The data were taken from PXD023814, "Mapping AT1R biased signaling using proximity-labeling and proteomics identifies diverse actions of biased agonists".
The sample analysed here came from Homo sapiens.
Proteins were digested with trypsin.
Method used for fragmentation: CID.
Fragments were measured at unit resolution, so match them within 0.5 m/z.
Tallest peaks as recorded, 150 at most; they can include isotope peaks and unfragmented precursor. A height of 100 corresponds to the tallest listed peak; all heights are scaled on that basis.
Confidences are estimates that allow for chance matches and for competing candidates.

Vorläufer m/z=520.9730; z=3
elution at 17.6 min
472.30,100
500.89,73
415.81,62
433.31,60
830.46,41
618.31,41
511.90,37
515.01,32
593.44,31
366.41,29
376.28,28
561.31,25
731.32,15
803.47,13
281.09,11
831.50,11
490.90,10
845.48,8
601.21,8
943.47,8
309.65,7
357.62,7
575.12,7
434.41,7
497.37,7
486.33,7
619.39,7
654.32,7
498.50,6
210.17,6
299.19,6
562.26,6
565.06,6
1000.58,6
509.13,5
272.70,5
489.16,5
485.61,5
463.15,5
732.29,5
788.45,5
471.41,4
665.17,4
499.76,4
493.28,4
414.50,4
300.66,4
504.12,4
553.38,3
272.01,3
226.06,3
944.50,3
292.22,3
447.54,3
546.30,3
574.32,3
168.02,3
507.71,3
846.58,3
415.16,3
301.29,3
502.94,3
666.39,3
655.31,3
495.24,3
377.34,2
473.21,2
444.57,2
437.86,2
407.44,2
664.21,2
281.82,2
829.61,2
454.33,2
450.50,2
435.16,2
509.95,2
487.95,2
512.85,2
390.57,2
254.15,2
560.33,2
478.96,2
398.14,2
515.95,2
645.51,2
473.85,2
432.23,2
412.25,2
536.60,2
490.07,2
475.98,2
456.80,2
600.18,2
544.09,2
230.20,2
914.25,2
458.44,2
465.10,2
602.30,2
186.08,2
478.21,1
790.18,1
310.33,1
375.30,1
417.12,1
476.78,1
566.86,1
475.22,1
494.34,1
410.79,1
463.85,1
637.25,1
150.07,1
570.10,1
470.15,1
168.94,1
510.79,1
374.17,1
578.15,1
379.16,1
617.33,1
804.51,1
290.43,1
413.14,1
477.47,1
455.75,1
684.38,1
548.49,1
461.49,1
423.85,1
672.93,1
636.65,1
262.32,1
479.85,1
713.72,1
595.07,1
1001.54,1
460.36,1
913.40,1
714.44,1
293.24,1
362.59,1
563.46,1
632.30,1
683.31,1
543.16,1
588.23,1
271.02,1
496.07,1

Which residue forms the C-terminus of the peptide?
K, that is, lysine.

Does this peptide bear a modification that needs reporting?
Modified: yes (a TMT 6/10/11-plex tag on the N-terminus and a TMT 6/10/11-plex tag on K11).

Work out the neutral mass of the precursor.
That works out to 1559.897 Da: (m/z − 1.00728) × 3.

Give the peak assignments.
376.28,y1
433.31,y2
561.31,y3
281.09,y3++
618.31,y4
830.46,y6
943.47,b7
472.30,b7++
1000.58,b8
500.89,b8++
593.44,b10++
366.41,y5++ or b5++
415.81,b6++ or y6++
731.32,b5 or y5
515.01,precursor-H2O+++
377.34,y1 iso1
434.41,y2 iso1
562.26,y3 iso1
619.39,y4 iso1
831.50,y6 iso1
944.50,b7 iso1
1001.54,b8 iso1

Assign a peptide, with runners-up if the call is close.
1. (+229.16)-GDETVVIGQGK(+229.16) (prob. 0.99)

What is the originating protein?
Kinesin heavy chain isoform 5C (KIF5C, O60282), residues 35 to 45.

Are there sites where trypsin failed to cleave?
No site was missed.

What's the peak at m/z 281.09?
That's y3++ at m/z 281.09, in other words the last 3 residues (QGK), charge 2+.